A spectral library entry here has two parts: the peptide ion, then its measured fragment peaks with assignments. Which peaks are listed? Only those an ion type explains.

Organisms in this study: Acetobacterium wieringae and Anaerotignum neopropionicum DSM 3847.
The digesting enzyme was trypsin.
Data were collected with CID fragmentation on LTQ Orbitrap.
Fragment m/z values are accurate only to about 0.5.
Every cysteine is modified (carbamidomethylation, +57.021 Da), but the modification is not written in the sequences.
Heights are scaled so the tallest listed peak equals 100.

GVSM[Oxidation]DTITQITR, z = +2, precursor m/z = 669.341
```
276.3 15.4 y2
389.5 13.0 y3
517.5 10.1 y4
591.4 29.6 y10++
618.6 48.0 y5
660.0 100.0 parent-H2O++
702.5 11.4 b7-H2O
720.4 7.7 b7
731.3 10.0 y6
832.6 15.7 y7
931.4 5.7 b9-H2O
947.6 27.3 y8
949.3 7.7 b9
1062.5 11.6 b10
```
Certainty: 99%

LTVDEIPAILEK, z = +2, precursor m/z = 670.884
```
389.3 42.6 y3
411.3 12.4 b4-H2O
429.3 11.9 b4
502.3 11.7 y4
540.3 24.8 b5-H2O
563.7 20.6 y10++
614.4 10.8 y11++
653.4 63.6 b6-H2O or y6-NH3
662.0 100.0 parent-H2O++
783.6 44.6 y7
912.6 19.8 y8
934.5 13.1 b9-H2O
952.4 29.0 b9
1027.3 48.7 y9
1126.6 82.0 y10
```
Certainty: 99%